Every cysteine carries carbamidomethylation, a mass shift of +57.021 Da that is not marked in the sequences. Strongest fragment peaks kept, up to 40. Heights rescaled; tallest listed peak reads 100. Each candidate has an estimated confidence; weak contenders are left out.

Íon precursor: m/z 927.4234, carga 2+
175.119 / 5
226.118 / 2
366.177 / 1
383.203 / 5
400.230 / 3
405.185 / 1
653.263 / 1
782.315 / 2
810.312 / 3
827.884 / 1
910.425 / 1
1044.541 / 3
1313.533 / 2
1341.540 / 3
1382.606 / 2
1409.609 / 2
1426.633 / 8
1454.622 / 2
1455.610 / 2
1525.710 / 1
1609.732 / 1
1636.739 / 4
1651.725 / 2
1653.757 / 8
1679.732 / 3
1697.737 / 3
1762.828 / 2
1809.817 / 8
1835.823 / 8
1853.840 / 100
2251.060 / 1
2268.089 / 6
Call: AEQCGIETGQSTGIPQR + a sodium ion in place of a proton (+21.982 Da) (site open)
Certainty: 40%
Observed mass: 1852.832 Da
Fragment annotation: prec (1853.84), a_14 (1426.63), y_15 (1653.76), y_3-NH3 (383.20), y_1 (175.12), y_15-NH3 (1636.74), b_13 (1341.54), y_10 (1044.54), y_3 (400.23), b_16 (1679.73), b_7 (810.31), a_7 (782.32), b_14 (1454.62), a_13 (1313.53), y_14 (1525.71)

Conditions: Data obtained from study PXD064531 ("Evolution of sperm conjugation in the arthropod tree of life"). Experimental condition: organism: Cuerna striata; material: spermatostyles (pooled from several males); extract: SDS-PAGE gel slice, in-gel tryptic digest; fraction: gel slice 3. Protease for the digest: trypsin. Spectra from Orbitrap Fusion Lumos.